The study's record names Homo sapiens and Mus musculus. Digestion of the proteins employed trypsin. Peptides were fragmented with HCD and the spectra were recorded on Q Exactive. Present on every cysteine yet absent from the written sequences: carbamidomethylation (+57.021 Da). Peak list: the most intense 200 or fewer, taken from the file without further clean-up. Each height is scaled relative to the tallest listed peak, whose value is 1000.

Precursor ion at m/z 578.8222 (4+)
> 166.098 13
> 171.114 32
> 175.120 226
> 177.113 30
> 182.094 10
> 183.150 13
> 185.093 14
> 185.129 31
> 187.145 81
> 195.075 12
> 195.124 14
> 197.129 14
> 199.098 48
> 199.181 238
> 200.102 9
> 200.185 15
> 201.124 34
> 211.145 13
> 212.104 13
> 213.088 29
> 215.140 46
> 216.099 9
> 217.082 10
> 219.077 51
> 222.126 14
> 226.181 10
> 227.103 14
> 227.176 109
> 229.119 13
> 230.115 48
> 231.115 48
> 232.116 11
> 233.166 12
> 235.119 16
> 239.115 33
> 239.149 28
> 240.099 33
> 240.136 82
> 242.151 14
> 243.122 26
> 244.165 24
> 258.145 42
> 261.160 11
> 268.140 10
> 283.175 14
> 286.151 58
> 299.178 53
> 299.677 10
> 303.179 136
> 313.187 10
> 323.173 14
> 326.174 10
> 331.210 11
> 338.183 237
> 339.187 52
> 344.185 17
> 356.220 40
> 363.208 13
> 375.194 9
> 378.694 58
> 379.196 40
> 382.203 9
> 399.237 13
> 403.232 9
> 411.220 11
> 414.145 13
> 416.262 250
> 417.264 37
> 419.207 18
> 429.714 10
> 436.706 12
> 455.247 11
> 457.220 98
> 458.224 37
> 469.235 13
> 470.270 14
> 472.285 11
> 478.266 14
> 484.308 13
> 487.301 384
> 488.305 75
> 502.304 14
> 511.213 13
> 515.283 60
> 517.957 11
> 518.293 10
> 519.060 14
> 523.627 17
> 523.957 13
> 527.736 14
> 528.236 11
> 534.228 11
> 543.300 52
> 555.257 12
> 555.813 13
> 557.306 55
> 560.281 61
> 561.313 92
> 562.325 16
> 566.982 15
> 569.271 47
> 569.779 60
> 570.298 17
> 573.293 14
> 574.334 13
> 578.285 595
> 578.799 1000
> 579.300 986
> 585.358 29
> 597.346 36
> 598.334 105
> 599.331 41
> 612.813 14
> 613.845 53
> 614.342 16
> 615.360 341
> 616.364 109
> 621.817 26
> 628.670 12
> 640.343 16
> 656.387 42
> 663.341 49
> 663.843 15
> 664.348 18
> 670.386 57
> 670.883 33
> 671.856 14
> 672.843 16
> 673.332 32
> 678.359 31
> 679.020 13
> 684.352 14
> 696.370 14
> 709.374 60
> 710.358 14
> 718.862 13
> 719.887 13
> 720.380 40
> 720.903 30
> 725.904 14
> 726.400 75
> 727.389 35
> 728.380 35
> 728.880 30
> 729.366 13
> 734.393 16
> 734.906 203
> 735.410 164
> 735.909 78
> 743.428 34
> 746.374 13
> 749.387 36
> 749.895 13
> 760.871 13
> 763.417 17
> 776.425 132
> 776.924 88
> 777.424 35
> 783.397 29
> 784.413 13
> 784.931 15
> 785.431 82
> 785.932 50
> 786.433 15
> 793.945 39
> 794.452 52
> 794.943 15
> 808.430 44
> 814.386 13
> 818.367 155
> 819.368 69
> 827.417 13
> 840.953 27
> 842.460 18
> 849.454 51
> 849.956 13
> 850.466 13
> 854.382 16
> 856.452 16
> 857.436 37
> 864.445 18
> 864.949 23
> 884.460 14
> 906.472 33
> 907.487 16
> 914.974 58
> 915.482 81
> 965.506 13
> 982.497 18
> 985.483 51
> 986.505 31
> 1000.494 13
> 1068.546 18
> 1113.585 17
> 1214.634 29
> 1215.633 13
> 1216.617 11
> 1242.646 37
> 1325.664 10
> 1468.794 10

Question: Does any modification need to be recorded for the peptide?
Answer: No modification to report.

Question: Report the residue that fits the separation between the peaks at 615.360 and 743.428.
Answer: The gap amounts to 128.068; the matching residue is glutamine (Q) at residue mass 128.059.

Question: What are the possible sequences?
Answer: LLEKTQELRDLETQQALQR
Confidence: 0.99
Lower-ranked matches: none found

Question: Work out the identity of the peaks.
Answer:
175.120  y1
185.129  AL internal
199.181  a2
200.102  QA internal
200.185  a2 isotope
201.124  DL-28 internal
212.104  TQ-18 internal
227.176  b2
229.119  DL internal
230.115  TQ internal
240.136  EK-18 internal
242.151  LQ internal
258.145  EK internal
286.151  y2-17
303.179  y2
313.187  QAL internal
326.174  LET-18 internal
344.185  LET internal
356.220  b3
399.237  y3-17
416.262  y3
417.264  y3 isotope
470.270  y4-17
484.308  b4
487.301  y4
488.305  y4 isotope
585.358  b5
598.334  y5-17
613.845  b10(2+)
614.342  b10(2+) isotope
615.360  y5
616.364  y5 isotope
670.386  b11(2+)
670.883  b11(2+) isotope
725.904  b12-18(2+)
726.400  y6-17
727.389  y12-17(2+)
734.906  b12(2+)
735.410  b12(2+) isotope
735.909  b12(2+) 2nd isotope
743.428  y6
776.425  b13-18(2+)
776.924  b13-18(2+) isotope
777.424  b13-18(2+) 2nd isotope
785.431  b13(2+)
785.932  b13(2+) isotope
786.433  b13(2+) 2nd isotope
840.953  b14-17(2+)
842.460  b7
849.454  b14(2+)
849.956  b14(2+) isotope
906.472  y15-17(2+)
914.974  y15(2+)
915.482  y15(2+) isotope
1468.794  b12

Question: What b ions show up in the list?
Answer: b2, b3, b4, b5, b7, b10, b11, b12, b13 and b14.

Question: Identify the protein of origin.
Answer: Myosin phosphatase Rho-interacting protein (Q8C8T6, Mus musculus), residues 811 to 829; it is shared, with other genes numbering 1.